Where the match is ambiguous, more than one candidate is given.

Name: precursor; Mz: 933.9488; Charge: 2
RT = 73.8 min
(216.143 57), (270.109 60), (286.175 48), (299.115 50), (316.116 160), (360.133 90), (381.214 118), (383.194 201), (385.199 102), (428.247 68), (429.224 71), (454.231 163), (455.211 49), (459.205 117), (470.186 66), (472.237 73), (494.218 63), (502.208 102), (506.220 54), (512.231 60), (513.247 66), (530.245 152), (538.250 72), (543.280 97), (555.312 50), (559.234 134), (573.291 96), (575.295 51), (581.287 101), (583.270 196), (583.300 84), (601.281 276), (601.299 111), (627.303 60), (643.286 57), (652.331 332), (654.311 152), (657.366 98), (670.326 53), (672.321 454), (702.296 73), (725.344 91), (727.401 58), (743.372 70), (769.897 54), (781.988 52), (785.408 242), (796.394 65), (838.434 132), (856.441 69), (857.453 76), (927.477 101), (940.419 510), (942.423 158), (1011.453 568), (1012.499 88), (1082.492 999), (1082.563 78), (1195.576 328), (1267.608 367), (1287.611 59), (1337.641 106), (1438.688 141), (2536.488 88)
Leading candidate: EADITAALAAC(cam)QAAESFK
Est. probability: 99%
Runners-up: none found
Modified residues: carbamidomethylation on C11
Molecular formula: C79H127N21O29S
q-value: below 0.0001
Identified fragments:
int. ITA 286.18
b3 316.12
int. AC(cam)Q 360.13
y3 381.21
b5-H2O 512.23
b5 530.25
a6 573.29
y5 581.29
b6-H2O 583.27
b6 601.28
y6 652.33
b7-H2O 654.31
b7 672.32
b8 785.41
b9-H2O 838.43
b9 856.44
b10 927.48
y8 940.42
y9 1011.45
y10 1082.49
y11 1195.58
y13 1337.64
y14 1438.69

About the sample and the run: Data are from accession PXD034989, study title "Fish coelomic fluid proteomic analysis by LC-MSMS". The digest was prepared with trypsin. The mass spectrometer was timsTOF Pro.